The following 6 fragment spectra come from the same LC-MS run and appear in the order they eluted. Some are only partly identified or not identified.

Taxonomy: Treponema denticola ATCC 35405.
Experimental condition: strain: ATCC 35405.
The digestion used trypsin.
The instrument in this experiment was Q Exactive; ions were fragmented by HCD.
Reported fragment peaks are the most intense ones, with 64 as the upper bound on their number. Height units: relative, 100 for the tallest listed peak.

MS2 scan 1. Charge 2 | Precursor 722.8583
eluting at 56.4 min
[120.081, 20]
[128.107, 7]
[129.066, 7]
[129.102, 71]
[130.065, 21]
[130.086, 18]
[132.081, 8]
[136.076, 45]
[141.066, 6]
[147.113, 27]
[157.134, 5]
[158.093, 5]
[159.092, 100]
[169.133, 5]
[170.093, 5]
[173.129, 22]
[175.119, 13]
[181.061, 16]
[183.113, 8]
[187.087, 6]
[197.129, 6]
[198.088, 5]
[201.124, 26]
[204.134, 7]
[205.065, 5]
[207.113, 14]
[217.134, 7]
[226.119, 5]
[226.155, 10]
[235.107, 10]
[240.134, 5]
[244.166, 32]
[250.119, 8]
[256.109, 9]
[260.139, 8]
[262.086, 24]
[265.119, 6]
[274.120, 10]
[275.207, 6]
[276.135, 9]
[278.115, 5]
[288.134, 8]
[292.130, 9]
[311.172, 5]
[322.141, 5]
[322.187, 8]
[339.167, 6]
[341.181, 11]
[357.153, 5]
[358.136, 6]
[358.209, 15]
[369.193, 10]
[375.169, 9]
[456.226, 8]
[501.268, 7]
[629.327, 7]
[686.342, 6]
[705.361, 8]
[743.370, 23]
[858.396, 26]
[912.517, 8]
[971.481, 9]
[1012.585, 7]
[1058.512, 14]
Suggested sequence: VTWSIDGGGAE[Methyl]NPK, high, 90%
PTMs: methylation on E11; Explained intensity: 59%; Cleavages seen: 11 of 13; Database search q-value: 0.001; Measured neutral mass: 1443.702 Da
Peak labels:
[120.081, 20] <n/a>
[128.107, 7] <n/a>
[129.066, 7] <internal-GA>
[129.102, 71] <y1-H2O+>
[130.065, 21] <n/a>
[130.086, 18] <y1-NH3+>
[132.081, 8] <n/a>
[136.076, 45] <n/a>
[141.066, 6] <n/a>
[147.113, 27] <y1+>
[157.134, 5] <n/a>
[158.093, 5] <n/a>
[159.092, 100] <immonium W>
[169.133, 5] <n/a>
[170.093, 5] <n/a>
[173.129, 22] <a2+>
[175.119, 13] <n/a>
[181.061, 16] <n/a>
[183.113, 8] <b2-H2O+>
[187.087, 6] <n/a>
[197.129, 6] <n/a>
[198.088, 5] <n/a>
[201.124, 26] <b2+>
[204.134, 7] <n/a>
[205.065, 5] <n/a>
[207.113, 14] <n/a>
[217.134, 7] <n/a>
[226.119, 5] <n/a>
[226.155, 10] <y2-H2O+>
[235.107, 10] <n/a>
[240.134, 5] <n/a>
[244.166, 32] <y2+>
[250.119, 8] <n/a>
[256.109, 9] <internal-WS-H2O>
[260.139, 8] <internal-TW-CO>
[262.086, 24] <n/a>
[265.119, 6] <n/a>
[274.120, 10] <internal-WS>
[275.207, 6] <n/a>
[276.135, 9] <n/a>
[278.115, 5] <n/a>
[288.134, 8] <internal-TW>
[292.130, 9] <n/a>
[311.172, 5] <n/a>
[322.141, 5] <n/a>
[322.187, 8] <n/a>
[339.167, 6] <n/a>
[341.181, 11] <y3-NH3+>
[357.153, 5] <n/a>
[358.136, 6] <n/a>
[358.209, 15] <y3+>
[369.193, 10] <b3-H2O+>
[375.169, 9] <internal-TWS>
[456.226, 8] <b4-H2O+>
[501.268, 7] <y4+>
[629.327, 7] <y6+>
[686.342, 6] <y7+>
[705.361, 8] <n/a>
[743.370, 23] <y8+>
[858.396, 26] <y9+>
[912.517, 8] <n/a>
[971.481, 9] <y10+>
[1012.585, 7] <n/a>
[1058.512, 14] <y11+>

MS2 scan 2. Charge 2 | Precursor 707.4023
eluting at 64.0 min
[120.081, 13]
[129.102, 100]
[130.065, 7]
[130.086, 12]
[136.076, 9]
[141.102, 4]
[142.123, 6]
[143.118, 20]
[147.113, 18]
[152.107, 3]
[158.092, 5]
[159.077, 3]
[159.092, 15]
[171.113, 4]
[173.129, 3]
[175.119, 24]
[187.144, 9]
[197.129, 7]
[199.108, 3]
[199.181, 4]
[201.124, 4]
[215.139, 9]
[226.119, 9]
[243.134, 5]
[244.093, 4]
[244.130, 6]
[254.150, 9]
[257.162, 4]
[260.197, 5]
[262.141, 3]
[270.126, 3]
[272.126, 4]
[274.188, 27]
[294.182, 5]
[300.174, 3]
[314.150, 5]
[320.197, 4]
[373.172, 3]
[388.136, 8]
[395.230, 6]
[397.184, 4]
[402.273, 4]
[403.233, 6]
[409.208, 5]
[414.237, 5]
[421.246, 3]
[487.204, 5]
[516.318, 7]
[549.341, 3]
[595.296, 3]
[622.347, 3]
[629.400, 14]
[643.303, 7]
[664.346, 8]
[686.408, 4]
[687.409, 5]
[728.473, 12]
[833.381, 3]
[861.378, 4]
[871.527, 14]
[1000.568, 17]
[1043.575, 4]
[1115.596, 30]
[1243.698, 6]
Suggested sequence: GIKDEE[Methyl]VLIEVR, high, 90%
PTMs: methylation on E6; Explained intensity: 37%; Cleavages seen: 10 of 11; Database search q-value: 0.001; Measured neutral mass: 1412.790 Da
Peak labels:
[120.081, 13] <n/a>
[129.102, 100] <n/a>
[130.065, 7] <n/a>
[130.086, 12] <n/a>
[136.076, 9] <n/a>
[141.102, 4] <n/a>
[142.123, 6] <n/a>
[143.118, 20] <a2+>
[147.113, 18] <n/a>
[152.107, 3] <n/a>
[158.092, 5] <y1-NH3+>
[159.077, 3] <n/a>
[159.092, 15] <n/a>
[171.113, 4] <b2+>
[173.129, 3] <n/a>
[175.119, 24] <y1+>
[187.144, 9] <n/a>
[197.129, 7] <n/a>
[199.108, 3] <n/a>
[199.181, 4] <n/a>
[201.124, 4] <n/a>
[215.139, 9] <n/a>
[226.119, 9] <n/a>
[243.134, 5] <n/a>
[244.093, 4] <n/a>
[244.130, 6] <n/a>
[254.150, 9] <n/a>
[257.162, 4] <y2-NH3+>
[260.197, 5] <n/a>
[262.141, 3] <n/a>
[270.126, 3] <n/a>
[272.126, 4] <n/a>
[274.188, 27] <y2+>
[294.182, 5] <n/a>
[300.174, 3] <n/a>
[314.150, 5] <n/a>
[320.197, 4] <n/a>
[373.172, 3] <internal-KDE>
[388.136, 8] <internal-DEE[Methyl]>
[395.230, 6] <n/a>
[397.184, 4] <n/a>
[402.273, 4] <n/a>
[403.233, 6] <y3+>
[409.208, 5] <n/a>
[414.237, 5] <b4+>
[421.246, 3] <n/a>
[487.204, 5] <internal-DEE[Methyl]V>
[516.318, 7] <y4+>
[549.341, 3] <n/a>
[595.296, 3] <n/a>
[622.347, 3] <y10++>
[629.400, 14] <y5+>
[643.303, 7] <n/a>
[664.346, 8] <n/a>
[686.408, 4] <n/a>
[687.409, 5] <n/a>
[728.473, 12] <y6+>
[833.381, 3] <n/a>
[861.378, 4] <n/a>
[871.527, 14] <y7+>
[1000.568, 17] <y8+>
[1043.575, 4] <n/a>
[1115.596, 30] <y9+>
[1243.698, 6] <y10+>

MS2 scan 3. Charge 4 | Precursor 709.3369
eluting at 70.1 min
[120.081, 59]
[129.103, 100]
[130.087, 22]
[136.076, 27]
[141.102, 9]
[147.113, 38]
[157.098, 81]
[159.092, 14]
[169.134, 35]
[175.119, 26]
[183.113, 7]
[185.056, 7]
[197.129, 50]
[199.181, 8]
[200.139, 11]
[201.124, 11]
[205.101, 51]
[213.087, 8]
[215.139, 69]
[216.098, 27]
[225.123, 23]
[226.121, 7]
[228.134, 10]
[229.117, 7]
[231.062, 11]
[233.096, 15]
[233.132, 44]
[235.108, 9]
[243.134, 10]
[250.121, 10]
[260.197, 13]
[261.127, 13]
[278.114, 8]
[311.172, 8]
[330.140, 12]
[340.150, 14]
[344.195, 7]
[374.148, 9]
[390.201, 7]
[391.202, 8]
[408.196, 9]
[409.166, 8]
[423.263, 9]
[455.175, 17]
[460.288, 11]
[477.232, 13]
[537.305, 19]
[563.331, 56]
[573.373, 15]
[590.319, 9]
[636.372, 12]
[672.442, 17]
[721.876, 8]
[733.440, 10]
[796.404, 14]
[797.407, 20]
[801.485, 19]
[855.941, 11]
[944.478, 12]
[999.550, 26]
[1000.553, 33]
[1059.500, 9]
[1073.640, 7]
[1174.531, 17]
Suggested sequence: TMSQN[Deamidated]LMNAMHEQENGSKEVLTAIR picked at isotope +1, very low, 30%; alternatively TMSQNLMN[Deamidated]AMHEQENGSKEVLTAIR picked at isotope +1, very low, 25%; alternatively TMSQNLMNAMHEQEN[Deamidated]GSKEVLTAIR picked at isotope +1, very low, 20%; alternatively TMSQ[Deamidated]NLMNAMHEQENGSKEVLTAIR picked at isotope +1, very low, 10%
Measured neutral mass: 2833.318 Da (M+1 peak)
Peak labels (first sequence):
[120.081, 59] <n/a>
[129.103, 100] <n/a>
[130.087, 22] <n/a>
[136.076, 27] <n/a>
[141.102, 9] <n/a>
[147.113, 38] <n/a>
[157.098, 81] <n/a>
[159.092, 14] <n/a>
[169.134, 35] <n/a>
[175.119, 26] <y1+>
[183.113, 7] <n/a>
[185.056, 7] <n/a>
[197.129, 50] <n/a>
[199.181, 8] <n/a>
[200.139, 11] <n/a>
[201.124, 11] <n/a>
[205.101, 51] <a2+>
[213.087, 8] <n/a>
[215.139, 69] <n/a>
[216.098, 27] <n/a>
[225.123, 23] <n/a>
[226.121, 7] <n/a>
[228.134, 10] <n/a>
[229.117, 7] <n/a>
[231.062, 11] <n/a>
[233.096, 15] <b2+>
[233.132, 44] <n/a>
[235.108, 9] <n/a>
[243.134, 10] <n/a>
[250.121, 10] <n/a>
[260.197, 13] <n/a>
[261.127, 13] <n/a>
[278.114, 8] <n/a>
[311.172, 8] <n/a>
[330.140, 12] <n/a>
[340.150, 14] <n/a>
[344.195, 7] <n/a>
[374.148, 9] <n/a>
[390.201, 7] <n/a>
[391.202, 8] <n/a>
[408.196, 9] <n/a>
[409.166, 8] <n/a>
[423.263, 9] <n/a>
[455.175, 17] <n/a>
[460.288, 11] <y4+>
[477.232, 13] <n/a>
[537.305, 19] <n/a>
[563.331, 56] <n/a>
[573.373, 15] <y5+>
[590.319, 9] <n/a>
[636.372, 12] <n/a>
[672.442, 17] <y6+>
[721.876, 8] <n/a>
[733.440, 10] <n/a>
[796.404, 14] <n/a>
[797.407, 20] <n/a>
[801.485, 19] <y7+>
[855.941, 11] <y15++>
[944.478, 12] <n/a>
[999.550, 26] <n/a>
[1000.553, 33] <n/a>
[1059.500, 9] <n/a>
[1073.640, 7] <y10+>
[1174.531, 17] <n/a>

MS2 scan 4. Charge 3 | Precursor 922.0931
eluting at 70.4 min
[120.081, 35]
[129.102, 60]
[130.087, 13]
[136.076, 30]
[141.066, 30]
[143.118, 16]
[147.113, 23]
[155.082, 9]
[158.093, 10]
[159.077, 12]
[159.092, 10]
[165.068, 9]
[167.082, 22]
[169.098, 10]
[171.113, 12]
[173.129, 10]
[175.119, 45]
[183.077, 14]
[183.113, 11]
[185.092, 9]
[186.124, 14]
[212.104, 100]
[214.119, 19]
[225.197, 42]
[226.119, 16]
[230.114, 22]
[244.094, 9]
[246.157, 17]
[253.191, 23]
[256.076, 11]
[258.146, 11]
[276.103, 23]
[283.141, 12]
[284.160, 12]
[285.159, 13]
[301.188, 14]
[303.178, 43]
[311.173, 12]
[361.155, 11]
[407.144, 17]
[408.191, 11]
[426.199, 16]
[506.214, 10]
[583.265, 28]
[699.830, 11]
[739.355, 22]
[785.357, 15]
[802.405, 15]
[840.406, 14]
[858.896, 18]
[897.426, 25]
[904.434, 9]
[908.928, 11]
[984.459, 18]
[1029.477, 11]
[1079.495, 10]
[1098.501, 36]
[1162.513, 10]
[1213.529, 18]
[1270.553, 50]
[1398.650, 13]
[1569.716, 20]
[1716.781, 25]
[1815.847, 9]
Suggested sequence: GTAVNVM[Oxidation]QMVFGNKGDNSGTGVC[Carbamidomethyl]FTR picked at isotope +1, moderate, 75%; alternatively GTAVNVMQM[Oxidation]VFGNKGDNSGTGVC[Carbamidomethyl]FTR picked at isotope +1, very low, 15%
The site of the modification is ambiguous.
Measured neutral mass: 2763.257 Da (M+1 peak)
Peak labels (first sequence):
[120.081, 35] <immonium F>
[129.102, 60] <n/a>
[130.087, 13] <n/a>
[136.076, 30] <n/a>
[141.066, 30] <b2-H2O+>
[143.118, 16] <internal-AV-CO>
[147.113, 23] <n/a>
[155.082, 9] <n/a>
[158.093, 10] <y1-NH3+>
[159.077, 12] <b2+>
[159.092, 10] <n/a>
[165.068, 9] <n/a>
[167.082, 22] <n/a>
[169.098, 10] <n/a>
[171.113, 12] <internal-AV>
[173.129, 10] <n/a>
[175.119, 45] <y1+>
[183.077, 14] <n/a>
[183.113, 11] <n/a>
[185.092, 9] <n/a>
[186.124, 14] <internal-KG>
[212.104, 100] <b3-H2O+>
[214.119, 19] <internal-VN>
[225.197, 42] <n/a>
[226.119, 16] <n/a>
[230.114, 22] <b3+>
[244.094, 9] <n/a>
[246.157, 17] <n/a>
[253.191, 23] <n/a>
[256.076, 11] <n/a>
[258.146, 11] <internal-TGV>
[276.103, 23] <internal-M[Oxidation]Q>
[283.141, 12] <n/a>
[284.160, 12] <n/a>
[285.159, 13] <internal-AVN>
[301.188, 14] <n/a>
[303.178, 43] <n/a>
[311.173, 12] <b4-H2O+>
[361.155, 11] <internal-NVM[Oxidation]>
[407.144, 17] <internal-M[Oxidation]QM>
[408.191, 11] <n/a>
[426.199, 16] <b5-NH3+>
[506.214, 10] <internal-VM[Oxidation]QM>
[583.265, 28] <y4+>
[699.830, 11] <y13++>
[739.355, 22] <y6+>
[785.357, 15] <y15++>
[802.405, 15] <n/a>
[840.406, 14] <y7+>
[858.896, 18] <y16++>
[897.426, 25] <y8+>
[904.434, 9] <n/a>
[908.928, 11] <n/a>
[984.459, 18] <y9+>
[1029.477, 11] <n/a>
[1079.495, 10] <n/a>
[1098.501, 36] <y10+>
[1162.513, 10] <b23-NH3++>
[1213.529, 18] <y11+>
[1270.553, 50] <y12+>
[1398.650, 13] <y13+>
[1569.716, 20] <y15+>
[1716.781, 25] <y16+>
[1815.847, 9] <y17+>

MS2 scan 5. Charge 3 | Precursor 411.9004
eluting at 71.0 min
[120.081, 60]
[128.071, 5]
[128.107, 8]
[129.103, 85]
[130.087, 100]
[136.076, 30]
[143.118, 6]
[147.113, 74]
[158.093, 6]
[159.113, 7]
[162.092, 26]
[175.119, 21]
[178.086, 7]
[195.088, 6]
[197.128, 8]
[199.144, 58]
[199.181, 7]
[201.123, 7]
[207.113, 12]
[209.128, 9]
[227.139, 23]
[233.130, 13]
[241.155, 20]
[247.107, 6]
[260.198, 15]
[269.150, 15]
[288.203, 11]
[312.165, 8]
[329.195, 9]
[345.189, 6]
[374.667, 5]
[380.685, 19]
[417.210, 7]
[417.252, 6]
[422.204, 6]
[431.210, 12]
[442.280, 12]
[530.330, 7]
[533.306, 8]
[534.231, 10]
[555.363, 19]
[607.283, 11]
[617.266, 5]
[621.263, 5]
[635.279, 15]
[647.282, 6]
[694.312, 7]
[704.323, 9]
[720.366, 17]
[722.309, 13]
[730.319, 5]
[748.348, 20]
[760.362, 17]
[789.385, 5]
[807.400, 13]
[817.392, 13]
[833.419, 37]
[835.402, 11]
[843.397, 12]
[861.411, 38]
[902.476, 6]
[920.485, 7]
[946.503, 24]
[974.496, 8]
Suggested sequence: [Delta:H(2)C(2)]-ISFDRDTLLK, moderate, 75%
Measured neutral mass: 1232.679 Da
Peak labels:
[120.081, 60] <immonium F>
[128.071, 5] <n/a>
[128.107, 8] <n/a>
[129.103, 85] <y1-H2O+>
[130.087, 100] <y1-NH3+>
[136.076, 30] <n/a>
[143.118, 6] <n/a>
[147.113, 74] <y1+>
[158.093, 6] <n/a>
[159.113, 7] <n/a>
[162.092, 26] <n/a>
[175.119, 21] <n/a>
[178.086, 7] <n/a>
[195.088, 6] <n/a>
[197.128, 8] <n/a>
[199.144, 58] <a2+>
[199.181, 7] <n/a>
[201.123, 7] <n/a>
[207.113, 12] <n/a>
[209.128, 9] <b2-H2O+>
[227.139, 23] <b2+>
[233.130, 13] <n/a>
[241.155, 20] <n/a>
[247.107, 6] <n/a>
[260.198, 15] <y2+>
[269.150, 15] <n/a>
[288.203, 11] <n/a>
[312.165, 8] <n/a>
[329.195, 9] <n/a>
[345.189, 6] <n/a>
[374.667, 5] <n/a>
[380.685, 19] <b6++>
[417.210, 7] <n/a>
[417.252, 6] <n/a>
[422.204, 6] <b7-H2O++>
[431.210, 12] <b7++>
[442.280, 12] <n/a>
[530.330, 7] <n/a>
[533.306, 8] <n/a>
[534.231, 10] <internal-FDRD>
[555.363, 19] <n/a>
[607.283, 11] <n/a>
[617.266, 5] <n/a>
[621.263, 5] <n/a>
[635.279, 15] <n/a>
[647.282, 6] <n/a>
[694.312, 7] <n/a>
[704.323, 9] <n/a>
[720.366, 17] <n/a>
[722.309, 13] <n/a>
[730.319, 5] <n/a>
[748.348, 20] <n/a>
[760.362, 17] <b6+>
[789.385, 5] <n/a>
[807.400, 13] <n/a>
[817.392, 13] <n/a>
[833.419, 37] <a7+>
[835.402, 11] <n/a>
[843.397, 12] <b7-H2O+>
[861.411, 38] <b7+>
[902.476, 6] <n/a>
[920.485, 7] <n/a>
[946.503, 24] <a8+>
[974.496, 8] <b8+>

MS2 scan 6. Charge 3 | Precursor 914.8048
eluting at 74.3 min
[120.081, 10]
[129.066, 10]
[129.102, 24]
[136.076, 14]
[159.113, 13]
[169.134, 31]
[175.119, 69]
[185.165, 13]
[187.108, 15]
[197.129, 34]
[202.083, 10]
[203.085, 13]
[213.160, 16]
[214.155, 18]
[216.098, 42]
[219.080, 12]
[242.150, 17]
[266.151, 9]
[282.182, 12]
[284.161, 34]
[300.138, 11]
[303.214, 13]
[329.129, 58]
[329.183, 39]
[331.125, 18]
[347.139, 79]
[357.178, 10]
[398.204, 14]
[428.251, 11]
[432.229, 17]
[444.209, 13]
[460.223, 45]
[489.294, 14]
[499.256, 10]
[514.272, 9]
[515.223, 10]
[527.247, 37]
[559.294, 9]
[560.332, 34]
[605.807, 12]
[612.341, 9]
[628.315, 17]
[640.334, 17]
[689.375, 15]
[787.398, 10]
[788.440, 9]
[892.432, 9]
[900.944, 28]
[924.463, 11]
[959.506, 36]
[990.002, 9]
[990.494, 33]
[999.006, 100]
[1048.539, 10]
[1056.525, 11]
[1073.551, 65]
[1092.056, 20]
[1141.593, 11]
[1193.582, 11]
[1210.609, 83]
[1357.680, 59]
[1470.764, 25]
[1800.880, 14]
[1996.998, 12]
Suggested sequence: MSQLVSVPVSNELFHNGNVEAWKR picked at isotope +1, very high, 99%
PTMs: none; Explained intensity: 91%; Cleavages seen: 18 of 23; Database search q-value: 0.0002; Measured neutral mass: 2741.393 Da (M+1 peak)
Peak labels:
[120.081, 10] <immonium F>
[129.066, 10] <n/a>
[129.102, 24] <n/a>
[136.076, 14] <n/a>
[159.113, 13] <internal-VS-CO>
[169.134, 31] <internal-VP-CO>
[175.119, 69] <y1+>
[185.165, 13] <internal-LV-CO>
[187.108, 15] <internal-VS>
[197.129, 34] <internal-VP>
[202.083, 10] <internal-SN>
[203.085, 13] <n/a>
[213.160, 16] <internal-LV>
[214.155, 18] <internal-QL-CO>
[216.098, 42] <internal-SQ>
[219.080, 12] <b2+>
[242.150, 17] <internal-QL>
[266.151, 9] <internal-SVP-H2O>
[282.182, 12] <n/a>
[284.161, 34] <internal-SVP>
[300.138, 11] <n/a>
[303.214, 13] <y2+>
[329.129, 58] <b3-H2O+>
[329.183, 39] <internal-SQL>
[331.125, 18] <internal-SNE>
[347.139, 79] <b3+>
[357.178, 10] <internal-NEL>
[398.204, 14] <internal-PVSN>
[428.251, 11] <internal-SQLV>
[432.229, 17] <a4+>
[444.209, 13] <internal-SNEL>
[460.223, 45] <b4+>
[489.294, 14] <y3+>
[499.256, 10] <n/a>
[514.272, 9] <n/a>
[515.223, 10] <n/a>
[527.247, 37] <internal-PVSNE>
[559.294, 9] <b5+>
[560.332, 34] <y4+>
[605.807, 12] <y10++>
[612.341, 9] <n/a>
[628.315, 17] <b6-H2O+>
[640.334, 17] <internal-PVSNEL>
[689.375, 15] <y5+>
[787.398, 10] <n/a>
[788.440, 9] <y6+>
[892.432, 9] <y15-NH3++>
[900.944, 28] <y15++>
[924.463, 11] <n/a>
[959.506, 36] <y8+>
[990.002, 9] <y17-H2O++>
[990.494, 33] <y17-NH3++>
[999.006, 100] <y17++>
[1048.539, 10] <y18++>
[1056.525, 11] <y9-NH3+>
[1073.551, 65] <y9+>
[1092.056, 20] <y19++>
[1141.593, 11] <y20++>
[1193.582, 11] <y10-NH3+>
[1210.609, 83] <y10+>
[1357.680, 59] <y11+>
[1470.764, 25] <y12+>
[1800.880, 14] <y15+>
[1996.998, 12] <y17+>